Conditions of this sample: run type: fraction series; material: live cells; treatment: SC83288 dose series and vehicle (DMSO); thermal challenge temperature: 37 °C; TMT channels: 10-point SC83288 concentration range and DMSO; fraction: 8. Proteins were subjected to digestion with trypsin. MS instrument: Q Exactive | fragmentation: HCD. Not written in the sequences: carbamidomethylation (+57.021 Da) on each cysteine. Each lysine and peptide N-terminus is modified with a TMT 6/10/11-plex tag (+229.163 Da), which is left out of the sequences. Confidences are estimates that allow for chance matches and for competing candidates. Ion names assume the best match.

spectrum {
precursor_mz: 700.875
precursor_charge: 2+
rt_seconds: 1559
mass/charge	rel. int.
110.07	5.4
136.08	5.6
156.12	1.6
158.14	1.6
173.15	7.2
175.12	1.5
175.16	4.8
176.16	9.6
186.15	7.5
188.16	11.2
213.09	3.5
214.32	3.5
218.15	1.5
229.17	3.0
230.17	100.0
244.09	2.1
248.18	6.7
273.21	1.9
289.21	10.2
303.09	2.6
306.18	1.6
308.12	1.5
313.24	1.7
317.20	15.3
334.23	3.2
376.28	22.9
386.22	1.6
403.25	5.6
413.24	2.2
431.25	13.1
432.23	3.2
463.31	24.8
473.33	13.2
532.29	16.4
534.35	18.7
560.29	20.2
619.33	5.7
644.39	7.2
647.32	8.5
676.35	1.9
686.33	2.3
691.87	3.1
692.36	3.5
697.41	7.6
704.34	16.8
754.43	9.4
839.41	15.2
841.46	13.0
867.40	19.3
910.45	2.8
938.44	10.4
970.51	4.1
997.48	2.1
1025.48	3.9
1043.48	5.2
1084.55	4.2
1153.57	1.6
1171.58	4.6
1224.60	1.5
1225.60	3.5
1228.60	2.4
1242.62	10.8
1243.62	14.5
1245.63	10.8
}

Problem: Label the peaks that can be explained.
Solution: y1 = 376.28, y2 = 463.31, y3 = 534.35, y4 = 697.41, y5 = 754.43, y6 = 841.46, y7 = 970.51, y8 = 1084.55, b1 = 317.20, b2 = 431.25, b3 = 560.29, b4 = 647.32, b5 = 704.34, b6 = 867.40, b7 = 938.44, b8 = 1025.48, b2-H2O = 413.24, b5-H2O = 686.33, a1 = 289.21, a2 = 403.25, a3 = 532.29, a4 = 619.33, a5 = 676.35, a6 = 839.41, a7 = 910.45, a8 = 997.48, precursor-H2O²⁺ = 691.87, precursor-NH3²⁺ = 692.36, internal NE = 244.09, internal SGY = 308.12, imm Y = 136.08, intact tag = 230.17

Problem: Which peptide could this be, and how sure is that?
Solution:
1. SNESGYASK (confident, 99%)

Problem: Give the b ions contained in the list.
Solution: b1, b2, b3, b4, b5, b6, b7 and b8.

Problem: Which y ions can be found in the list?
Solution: y1, y2, y3, y4, y5, y6, y7 and y8.

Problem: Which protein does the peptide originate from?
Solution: Rhoptry neck protein 2 (ron2, B9A597), residues 39 to 47.